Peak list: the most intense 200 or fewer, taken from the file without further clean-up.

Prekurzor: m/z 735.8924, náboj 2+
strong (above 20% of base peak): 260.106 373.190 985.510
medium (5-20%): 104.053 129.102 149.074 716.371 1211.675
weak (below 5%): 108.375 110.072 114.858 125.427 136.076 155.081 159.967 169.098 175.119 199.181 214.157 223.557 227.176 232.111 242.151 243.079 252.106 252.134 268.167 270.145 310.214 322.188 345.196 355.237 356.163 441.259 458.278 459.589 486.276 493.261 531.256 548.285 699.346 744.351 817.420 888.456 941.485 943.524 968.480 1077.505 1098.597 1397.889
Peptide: MQLIPATPAPEFR
Match probability: 99%
Modified residues: none
Chemical formula: C67H107N17O18S
Calculated mass: 1469.7701 Da
Precursor mass error: +0.1 ppm
Bonds covered: 9 of 12
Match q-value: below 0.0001
Source protein: Putative cytochrome c biogenesis protein, transmembrane region (NVIE_011760, A0A060HFP4)
Taxon: Nitrososphaera viennensis
Observed mass: 1469.770 Da
Ion assignments: y1 (175.12), y2 (322.19), y4 (548.29), y6 (716.37), y7 (817.42), y8 (888.46), y9 (985.51), y9 2+ (493.26), y10 (1098.60), y11 (1211.68), b2 (260.11), b3 (373.19), b4 (486.28), y4-NH3 (531.26), y6-NH3 (699.35), y9-NH3 (968.48), b2-NH3 (243.08), b3-NH3 (356.16), a2 (232.11), a3 (345.20), a4 (458.28), internal-PA (169.10), internal-LI-CO (199.18), internal-QL-CO (214.16), internal-LI (227.18), internal-QL (242.15), internal-PAT-H2O (252.13), internal-PAT (270.15), internal-QLI (355.24), immonium M (104.05)

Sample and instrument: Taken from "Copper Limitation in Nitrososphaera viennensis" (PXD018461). Sample source (organism): Nitrososphaera viennensis EN76. The sample: strain: EN76; material: cells; treatment: copper limitation (TETA chelator); time: 13 days; extract: TRIzol protein extract. Protease for the digest: trypsin. Measured on Q Exactive Plus. These are deconvoluted peaks, so an ion of higher charge, the precursor included, can appear at its 1+ m/z.